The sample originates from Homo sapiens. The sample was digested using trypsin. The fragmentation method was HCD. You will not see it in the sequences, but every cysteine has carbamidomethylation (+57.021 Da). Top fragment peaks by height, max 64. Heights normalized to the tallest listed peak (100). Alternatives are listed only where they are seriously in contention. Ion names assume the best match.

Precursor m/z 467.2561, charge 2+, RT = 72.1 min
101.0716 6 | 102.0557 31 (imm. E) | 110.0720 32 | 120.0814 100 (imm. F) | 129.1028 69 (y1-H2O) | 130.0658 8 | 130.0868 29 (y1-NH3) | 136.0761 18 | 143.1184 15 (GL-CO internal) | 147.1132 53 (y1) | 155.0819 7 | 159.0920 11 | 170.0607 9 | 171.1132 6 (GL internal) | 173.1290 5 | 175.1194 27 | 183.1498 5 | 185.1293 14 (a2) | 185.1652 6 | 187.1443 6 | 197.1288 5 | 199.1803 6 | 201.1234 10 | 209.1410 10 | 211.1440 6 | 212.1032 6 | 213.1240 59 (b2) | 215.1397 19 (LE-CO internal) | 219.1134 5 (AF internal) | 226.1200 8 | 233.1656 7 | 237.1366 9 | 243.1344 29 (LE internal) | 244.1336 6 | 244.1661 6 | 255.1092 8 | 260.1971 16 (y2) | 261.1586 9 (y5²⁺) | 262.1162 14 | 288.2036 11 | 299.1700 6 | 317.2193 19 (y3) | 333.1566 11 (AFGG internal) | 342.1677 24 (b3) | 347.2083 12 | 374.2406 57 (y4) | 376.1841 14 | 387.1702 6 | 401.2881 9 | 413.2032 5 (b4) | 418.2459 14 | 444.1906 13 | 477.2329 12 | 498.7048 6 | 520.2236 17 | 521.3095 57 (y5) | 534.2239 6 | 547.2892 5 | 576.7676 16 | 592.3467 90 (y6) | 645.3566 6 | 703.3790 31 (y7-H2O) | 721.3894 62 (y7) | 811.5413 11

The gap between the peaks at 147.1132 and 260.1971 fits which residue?
That is a gap of 113.0839, so it matches leucine or isoleucine (L/I) (residue mass 113.0841).

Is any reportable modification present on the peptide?
Yes, the peptide carries acetylation on the N-terminus.

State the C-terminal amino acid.
It is lysine (K).

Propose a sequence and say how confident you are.
1) (+42.01)-GLEAFGGLK (confidence 99%)

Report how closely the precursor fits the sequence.
Calculated m/z: 467.2556; error: +1.0 ppm.

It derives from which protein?
Hydroxymethylglutaryl-CoA synthase, mitochondrial (HMGCS2, P54868), residues 334 to 342.

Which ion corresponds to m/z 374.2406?
That peak, m/z 374.2406, is y4: the last 4 residues (GGLK), charge 1+.